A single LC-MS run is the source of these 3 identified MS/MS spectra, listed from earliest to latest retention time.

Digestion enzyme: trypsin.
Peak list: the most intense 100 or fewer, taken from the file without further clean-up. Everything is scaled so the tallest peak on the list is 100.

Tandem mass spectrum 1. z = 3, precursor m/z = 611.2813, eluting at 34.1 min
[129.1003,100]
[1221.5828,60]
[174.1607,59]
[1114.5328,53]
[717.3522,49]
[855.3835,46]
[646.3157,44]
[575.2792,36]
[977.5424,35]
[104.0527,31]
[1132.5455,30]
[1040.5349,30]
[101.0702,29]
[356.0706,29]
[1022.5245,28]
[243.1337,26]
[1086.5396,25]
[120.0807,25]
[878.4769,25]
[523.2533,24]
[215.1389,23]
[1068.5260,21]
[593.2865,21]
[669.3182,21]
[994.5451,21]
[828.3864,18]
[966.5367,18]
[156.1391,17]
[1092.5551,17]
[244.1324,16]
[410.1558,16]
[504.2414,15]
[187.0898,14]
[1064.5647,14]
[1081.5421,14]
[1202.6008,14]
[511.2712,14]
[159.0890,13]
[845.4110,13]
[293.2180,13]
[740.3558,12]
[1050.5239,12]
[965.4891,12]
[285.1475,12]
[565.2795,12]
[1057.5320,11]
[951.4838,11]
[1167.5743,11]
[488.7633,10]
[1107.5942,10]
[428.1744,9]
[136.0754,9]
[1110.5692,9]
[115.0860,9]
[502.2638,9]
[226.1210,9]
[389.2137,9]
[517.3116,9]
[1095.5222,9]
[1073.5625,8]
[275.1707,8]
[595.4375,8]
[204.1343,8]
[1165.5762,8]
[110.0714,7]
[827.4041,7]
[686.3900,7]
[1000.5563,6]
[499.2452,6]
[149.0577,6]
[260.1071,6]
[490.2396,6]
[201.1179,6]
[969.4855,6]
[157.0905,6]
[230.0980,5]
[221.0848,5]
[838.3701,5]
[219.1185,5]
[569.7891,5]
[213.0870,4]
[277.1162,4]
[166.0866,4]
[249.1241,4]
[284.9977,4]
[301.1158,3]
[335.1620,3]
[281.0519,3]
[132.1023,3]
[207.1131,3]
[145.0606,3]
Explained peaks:
imm Q	101.0702
imm M	104.0527
y2	204.1343
b2	213.0870
y3	275.1707
internal ADN	301.1158
y4	389.2137
b4	428.1744
y5	504.2414
b5-H2O	523.2533
y6	575.2792
y7	646.3157
b6	669.3182
y8	717.3522
b7	740.3558
y9-H2O	827.4041
y9-NH3	828.3864
y9	845.4110
b8	855.3835
Potential peptides:
#1 DPQSIQADMQAAADNAGK at M+1 (very high)
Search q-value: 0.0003

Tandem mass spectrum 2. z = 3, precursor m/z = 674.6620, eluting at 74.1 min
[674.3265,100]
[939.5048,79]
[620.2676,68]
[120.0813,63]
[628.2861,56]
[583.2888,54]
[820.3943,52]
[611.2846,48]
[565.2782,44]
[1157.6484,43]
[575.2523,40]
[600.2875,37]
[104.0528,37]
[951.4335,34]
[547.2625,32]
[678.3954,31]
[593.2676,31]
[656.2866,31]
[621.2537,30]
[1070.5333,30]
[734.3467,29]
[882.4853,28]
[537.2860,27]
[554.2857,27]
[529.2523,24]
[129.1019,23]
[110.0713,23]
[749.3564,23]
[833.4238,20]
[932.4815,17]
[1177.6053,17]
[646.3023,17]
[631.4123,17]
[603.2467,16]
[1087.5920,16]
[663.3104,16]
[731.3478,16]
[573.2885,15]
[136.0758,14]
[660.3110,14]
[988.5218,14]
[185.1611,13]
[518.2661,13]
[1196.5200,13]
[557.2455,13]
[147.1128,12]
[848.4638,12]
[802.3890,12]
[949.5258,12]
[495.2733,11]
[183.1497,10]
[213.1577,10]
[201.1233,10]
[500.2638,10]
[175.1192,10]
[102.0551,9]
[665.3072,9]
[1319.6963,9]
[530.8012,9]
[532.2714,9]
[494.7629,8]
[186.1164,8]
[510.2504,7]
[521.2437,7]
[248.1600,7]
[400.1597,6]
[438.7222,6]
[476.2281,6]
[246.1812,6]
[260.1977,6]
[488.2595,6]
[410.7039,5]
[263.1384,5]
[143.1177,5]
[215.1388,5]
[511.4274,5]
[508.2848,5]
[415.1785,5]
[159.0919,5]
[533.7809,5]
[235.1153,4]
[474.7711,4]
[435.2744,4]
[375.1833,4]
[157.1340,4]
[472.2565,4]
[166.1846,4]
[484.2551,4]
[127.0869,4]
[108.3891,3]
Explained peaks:
imm M	104.0528
imm H	110.0713
imm F	120.0813
y1	175.1192
b2	235.1153
b7++	375.1833
b8++	410.7039
y3	435.2744
b9++	476.2281
b6-H2O	660.3110
prec+++	674.3265
y6	678.3954
b7-H2O	731.3478
b7	749.3564
b8-H2O	802.3890
b8	820.3943
y8	882.4853
y9	939.5048
b9	951.4335
y10	1070.5333
b12	1196.5200
Potential peptides:
#1 HPDNITAAMMGGFVGSFLR at M+1 (very high)
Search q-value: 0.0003

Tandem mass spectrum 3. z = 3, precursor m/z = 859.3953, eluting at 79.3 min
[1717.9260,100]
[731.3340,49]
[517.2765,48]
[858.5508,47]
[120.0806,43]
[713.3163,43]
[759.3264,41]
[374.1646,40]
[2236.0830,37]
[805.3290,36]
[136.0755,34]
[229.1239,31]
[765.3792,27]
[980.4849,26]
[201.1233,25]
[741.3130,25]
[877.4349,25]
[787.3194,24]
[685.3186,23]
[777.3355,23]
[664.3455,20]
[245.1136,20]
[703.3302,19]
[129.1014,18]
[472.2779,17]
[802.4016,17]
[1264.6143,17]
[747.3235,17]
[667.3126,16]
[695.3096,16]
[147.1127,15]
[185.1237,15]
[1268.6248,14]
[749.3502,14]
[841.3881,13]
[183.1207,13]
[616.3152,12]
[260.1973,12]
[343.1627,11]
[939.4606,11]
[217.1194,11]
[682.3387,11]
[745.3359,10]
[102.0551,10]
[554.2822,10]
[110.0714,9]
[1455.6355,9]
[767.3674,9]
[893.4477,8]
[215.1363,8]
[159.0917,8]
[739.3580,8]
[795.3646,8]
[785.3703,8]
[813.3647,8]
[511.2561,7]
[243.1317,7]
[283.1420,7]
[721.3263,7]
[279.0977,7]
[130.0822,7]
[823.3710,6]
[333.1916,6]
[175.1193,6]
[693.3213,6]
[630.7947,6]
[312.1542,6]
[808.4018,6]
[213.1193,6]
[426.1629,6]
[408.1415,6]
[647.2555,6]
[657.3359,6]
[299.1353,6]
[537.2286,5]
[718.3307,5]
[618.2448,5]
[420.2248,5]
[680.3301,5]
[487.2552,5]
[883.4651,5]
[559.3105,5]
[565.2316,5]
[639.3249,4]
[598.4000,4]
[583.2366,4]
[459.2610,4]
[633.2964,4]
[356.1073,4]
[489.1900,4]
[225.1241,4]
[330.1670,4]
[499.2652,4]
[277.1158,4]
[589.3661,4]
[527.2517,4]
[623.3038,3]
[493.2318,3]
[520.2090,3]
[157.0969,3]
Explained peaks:
a1	102.0551
imm F	120.0806
y1-H2O	129.1014
imm Y	136.0755
y1	147.1127
imm W	159.0917
a2	201.1233
b3-H2O	312.1542
b3	330.1670
y2	333.1916
internal YDE	408.1415
y3	420.2248
internal FYD	426.1629
y4-H2O	499.2652
y4	517.2765
y5	664.3455
b7-H2O	747.3235
y7	893.4477
y8	980.4849
Potential peptides:
#1 EVTSSNFYFYDELSQTFPSWK at M+1 (high)
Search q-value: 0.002